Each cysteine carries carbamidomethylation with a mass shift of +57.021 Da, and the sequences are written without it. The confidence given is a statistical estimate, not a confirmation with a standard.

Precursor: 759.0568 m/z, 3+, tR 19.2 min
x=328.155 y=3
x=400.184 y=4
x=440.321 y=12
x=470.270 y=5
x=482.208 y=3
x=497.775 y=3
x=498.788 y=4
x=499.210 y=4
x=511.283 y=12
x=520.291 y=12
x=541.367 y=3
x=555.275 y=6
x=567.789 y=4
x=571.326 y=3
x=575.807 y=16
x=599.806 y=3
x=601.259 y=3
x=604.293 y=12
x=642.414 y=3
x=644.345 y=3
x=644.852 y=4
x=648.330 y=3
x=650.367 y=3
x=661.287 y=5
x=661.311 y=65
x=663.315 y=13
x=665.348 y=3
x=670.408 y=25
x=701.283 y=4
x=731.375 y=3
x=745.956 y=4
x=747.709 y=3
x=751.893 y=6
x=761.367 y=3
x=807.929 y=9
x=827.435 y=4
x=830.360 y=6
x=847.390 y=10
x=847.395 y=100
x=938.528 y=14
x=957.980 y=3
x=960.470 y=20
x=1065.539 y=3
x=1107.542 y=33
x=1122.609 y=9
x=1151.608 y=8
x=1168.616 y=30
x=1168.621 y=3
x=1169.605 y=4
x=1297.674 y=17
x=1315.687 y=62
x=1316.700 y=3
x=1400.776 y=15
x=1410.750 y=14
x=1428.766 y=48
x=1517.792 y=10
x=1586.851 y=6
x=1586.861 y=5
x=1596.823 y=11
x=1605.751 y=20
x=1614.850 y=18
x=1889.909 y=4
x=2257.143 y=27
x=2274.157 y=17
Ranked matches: {"KVVITEPGNTEFLWGDQVDK": "confident"}
Mods: none; Molecular formula: C103H159N25O33; Theoretical neutral mass: 2274.1532 Da; Precursor mass error: -2.0 ppm; Matched intensity: 73%; Neutral mass: 2274.149 Da
Peak annotations:
int. GDQV 400.184
b4 440.321
int. PGNTE 499.210
b10-H2O 2+ 511.283
b10 2+ 520.291
b5 541.367
b11-H2O 2+ 575.807
y5 604.293
a6 642.414
y6 661.311
b6 670.408
b14 2+ 807.929
b15-H2O 2+ 827.435
y7-NH3 830.360
y7 847.395
b9 938.528
b17 2+ 957.980
y8 960.470
y9 1107.542
b11-NH3 1151.608
b11 1168.621
b12-H2O 1297.674
b12 1315.687
b12 isotope 1316.700
a13 1400.776
b13-H2O 1410.750
b13 1428.766
a14 1586.851
b14-H2O 1596.823
y14 1605.751
b14 1614.850

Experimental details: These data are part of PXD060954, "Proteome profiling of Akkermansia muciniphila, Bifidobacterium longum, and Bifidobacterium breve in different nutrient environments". Species of origin: Akkermansia muciniphila ATCC BAA-835. Conditions of this sample: strain: ATCC BAA-835; treatment: monoculture; medium: BHI base medium; material: cell pellet; time: 24 h. Enzymatic digestion was performed using trypsin. Instrument used: timsTOF Pro.